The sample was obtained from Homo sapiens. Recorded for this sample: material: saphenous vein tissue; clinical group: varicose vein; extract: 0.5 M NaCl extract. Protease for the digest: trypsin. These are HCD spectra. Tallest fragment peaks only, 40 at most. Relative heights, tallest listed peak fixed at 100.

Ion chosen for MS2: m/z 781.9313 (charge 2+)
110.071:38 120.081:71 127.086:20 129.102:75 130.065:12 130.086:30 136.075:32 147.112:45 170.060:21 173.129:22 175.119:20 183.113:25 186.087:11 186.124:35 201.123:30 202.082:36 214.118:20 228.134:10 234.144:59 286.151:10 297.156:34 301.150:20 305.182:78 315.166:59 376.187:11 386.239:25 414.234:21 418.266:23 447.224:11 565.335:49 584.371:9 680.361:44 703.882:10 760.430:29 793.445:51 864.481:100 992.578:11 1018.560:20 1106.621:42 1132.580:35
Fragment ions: 147.11 (y1 +K), 234.14 (y2 +S), 305.18 (y3 +A), 418.27 (y4 +I), 565.34 (y5 +F), 680.36 (y6 +D), 793.45 (y7 +L), 864.48 (y8 +A), 201.12 (b2 +IS), 315.17 (b3 +N), 414.23 (b4 +V), 129.10 (y1-H2O), 130.09 (y1-NH3), 1018.56 (y9-NH3), 183.11 (b2-H2O), 297.16 (b3-H2O), 173.13 (a2), 386.24 (a4), 186.12 (int. NV-CO), 202.08 (int. SN), 214.12 (int. NV), 286.15 (int. NK(+43.01)), 301.15 (int. SNV), 376.19 (int. LDF), 447.22 (int. ALDF), 120.08 (Imm-F)
Candidate: ISNVNK(+43.01)ALDFIASK
Conf.: 75%
Other contenders: (+43.01)-ISNVNKALDFIASK, 20%
Protein match: Alpha-actinin-1 (ACTN1, P12814)
Protein's organism: Homo sapiens